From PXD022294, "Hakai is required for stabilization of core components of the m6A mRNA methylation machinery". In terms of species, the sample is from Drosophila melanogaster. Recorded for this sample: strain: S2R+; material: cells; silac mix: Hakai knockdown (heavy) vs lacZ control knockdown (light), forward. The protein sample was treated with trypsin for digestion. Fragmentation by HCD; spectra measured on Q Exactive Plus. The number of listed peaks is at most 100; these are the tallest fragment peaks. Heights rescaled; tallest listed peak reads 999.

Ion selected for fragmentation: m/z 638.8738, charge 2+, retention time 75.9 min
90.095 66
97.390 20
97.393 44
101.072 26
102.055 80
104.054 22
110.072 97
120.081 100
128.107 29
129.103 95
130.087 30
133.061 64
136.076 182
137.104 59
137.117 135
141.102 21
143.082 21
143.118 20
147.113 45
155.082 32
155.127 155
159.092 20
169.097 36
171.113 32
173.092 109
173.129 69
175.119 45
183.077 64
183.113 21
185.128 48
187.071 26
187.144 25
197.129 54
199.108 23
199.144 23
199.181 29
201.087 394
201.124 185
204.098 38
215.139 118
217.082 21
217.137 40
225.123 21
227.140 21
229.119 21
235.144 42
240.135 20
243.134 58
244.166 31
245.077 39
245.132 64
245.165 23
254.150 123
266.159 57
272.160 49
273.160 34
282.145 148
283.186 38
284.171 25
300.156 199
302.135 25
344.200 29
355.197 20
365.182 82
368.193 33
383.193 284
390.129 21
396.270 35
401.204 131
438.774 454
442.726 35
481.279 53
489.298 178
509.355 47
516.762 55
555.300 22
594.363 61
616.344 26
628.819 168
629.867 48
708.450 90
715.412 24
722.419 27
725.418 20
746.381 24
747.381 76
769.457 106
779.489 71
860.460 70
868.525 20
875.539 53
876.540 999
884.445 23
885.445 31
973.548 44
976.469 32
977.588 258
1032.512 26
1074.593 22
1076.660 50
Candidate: EAVTPAAQLLQK[+8.0142]
Estimated confidence: very strong
Modified residues: a heavy SILAC label on K12
Formula: C50[13C]6H97N13[15N]2O18
Theoretical neutral mass: 1275.7278 Da
Error: +4.1 ppm
Intensity explained: 61%
Observed mass: 1275.733 Da
Peaks accounted for:
mz,ion
101.072,immonium Q
102.055,a1
137.117,y1-H2O
141.102,internal PA-CO
143.082,internal AA
143.118,internal AV-CO
155.127,y1
169.097,internal PA
171.113,internal AV
173.092,a2
173.129,internal VT-CO
183.077,b2-H2O
183.113,internal VT-H2O
199.108,internal TP
201.087,b2
201.124,internal VT
240.135,internal PAA
266.159,y2-NH3
272.160,a3
282.145,b3-H2O
283.186,y2
300.156,b3
368.193,internal PAAQ
383.193,b4-H2O
396.270,y3
401.204,b4
438.774,y8++
481.279,internal PAAQL
489.298,y9++
509.355,y4
594.363,internal PAAQLL
629.867,precursor-H2O++
708.450,y6
779.489,y7
876.540,y8
977.588,y9
1076.660,y10